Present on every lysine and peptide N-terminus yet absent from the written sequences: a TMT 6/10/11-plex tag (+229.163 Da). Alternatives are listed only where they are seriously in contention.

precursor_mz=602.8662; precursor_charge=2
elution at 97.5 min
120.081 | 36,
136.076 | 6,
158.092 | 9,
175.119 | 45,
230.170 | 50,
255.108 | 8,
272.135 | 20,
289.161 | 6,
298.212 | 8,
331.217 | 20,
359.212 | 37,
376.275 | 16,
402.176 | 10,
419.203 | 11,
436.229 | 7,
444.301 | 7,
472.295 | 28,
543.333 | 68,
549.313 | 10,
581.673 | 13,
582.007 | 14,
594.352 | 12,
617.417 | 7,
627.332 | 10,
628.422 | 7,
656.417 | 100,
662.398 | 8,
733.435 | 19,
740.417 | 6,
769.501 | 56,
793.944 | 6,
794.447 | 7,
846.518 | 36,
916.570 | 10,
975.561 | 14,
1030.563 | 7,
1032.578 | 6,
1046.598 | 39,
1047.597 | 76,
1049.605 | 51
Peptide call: ELALLFNR (0.99)
PTMs: only the fixed ones | Formula: C53[13C]4H94N13[15N]O14 | Theoretical neutral mass: 1203.7178 Da | Precursor error: -0.0 ppm | Backbone bonds with an ion: 7 of 7 | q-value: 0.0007 | Protein: HLH106 (SREBP, Q24146) | Residues: 623-630 | Organism: Drosophila melanogaster
Ions assigned: immonium F (120.081), y1-NH3 (158.092), y1 (175.119), cleaved tag (230.170), y2-NH3 (272.135), y2 (289.161), internal LAL (298.212), a1 (331.217), b1 (359.212), y3-NH3 (419.203), y3 (436.229), a2 (444.301), b2 (472.295), b3 (543.333), y4 (549.313), prec-NH3 2+ (594.352), a4 (628.422), b4 (656.417), y5 (662.398), y6 (733.435), b5 (769.501), y7 (846.518), b6 (916.570)

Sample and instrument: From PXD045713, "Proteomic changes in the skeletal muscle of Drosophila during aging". Species: Drosophila melanogaster. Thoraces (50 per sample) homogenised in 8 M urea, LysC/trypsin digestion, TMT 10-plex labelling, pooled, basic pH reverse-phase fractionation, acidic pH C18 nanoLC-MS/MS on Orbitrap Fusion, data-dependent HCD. Conditions of this sample: run type: fraction series; strain: w1118; material: thorax (skeletal muscle), male; mixed conditions: age 1 week and 8 weeks; fraction: 7. Protease used: trypsin. Recorded with HCD fragmentation (instrument: Orbitrap Fusion).